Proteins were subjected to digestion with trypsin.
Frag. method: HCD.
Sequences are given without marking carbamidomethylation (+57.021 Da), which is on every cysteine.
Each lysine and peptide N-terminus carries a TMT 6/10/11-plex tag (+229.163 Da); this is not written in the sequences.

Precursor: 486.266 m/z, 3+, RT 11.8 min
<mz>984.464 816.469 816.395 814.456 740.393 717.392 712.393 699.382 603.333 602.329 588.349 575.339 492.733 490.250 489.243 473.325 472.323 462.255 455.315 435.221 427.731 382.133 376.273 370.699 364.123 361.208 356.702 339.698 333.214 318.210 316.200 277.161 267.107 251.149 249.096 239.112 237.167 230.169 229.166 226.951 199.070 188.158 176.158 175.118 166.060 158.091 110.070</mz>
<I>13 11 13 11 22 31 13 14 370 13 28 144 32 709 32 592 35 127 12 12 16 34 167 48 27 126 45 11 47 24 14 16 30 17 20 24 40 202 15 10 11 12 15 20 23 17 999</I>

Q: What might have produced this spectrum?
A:
- MEIHEDPK	confident, 99%

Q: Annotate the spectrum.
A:
110.070  Imm-H
490.250  b2
473.325  y2
603.333  b3
230.169  whole tag
376.273  y1
575.339  a3
462.255  a2
361.208  b1
370.699  b4²⁺
333.214  a1
237.167  y2²⁺
382.133  internal-HED
492.733  b6²⁺
717.392  y4
267.107  internal-HE
588.349  y3
364.123  internal-HED-H2O
239.112  internal-HE-CO
740.393  b4
249.096  internal-HE-H2O
251.149  internal-IH
427.731  y5²⁺
699.382  y4-H2O
712.393  a4
984.464  b6
435.221  b5²⁺
455.315  y2-H2O

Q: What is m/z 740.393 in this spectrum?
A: The ion b4 accounts for m/z 740.393: the first 4 residues (MEIH), charge 1+.